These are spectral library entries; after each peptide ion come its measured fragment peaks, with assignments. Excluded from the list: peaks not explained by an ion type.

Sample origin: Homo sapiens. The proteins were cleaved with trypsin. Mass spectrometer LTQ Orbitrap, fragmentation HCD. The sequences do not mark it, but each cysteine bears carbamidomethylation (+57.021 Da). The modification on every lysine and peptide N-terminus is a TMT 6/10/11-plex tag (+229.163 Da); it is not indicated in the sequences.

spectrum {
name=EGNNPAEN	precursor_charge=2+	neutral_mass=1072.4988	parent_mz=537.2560
          ProductMz  Relative intensity          Annotation
             133.06                 106                  y1
             230.17                  50         cleaved tag
             244.09                 136              y2-H2O
             298.14                  70        PAE internal
             359.21                  44                  b1
             530.28                 158                  b3
             616.33                 124                  a4
             627.29                  51              b4-NH3
             644.32                1000                  b4
             741.37                  54                  b5
             784.41                  91                  a6
             812.41                 122                  b6
             941.45                  54                  b7
}
Confidence in the match: 99%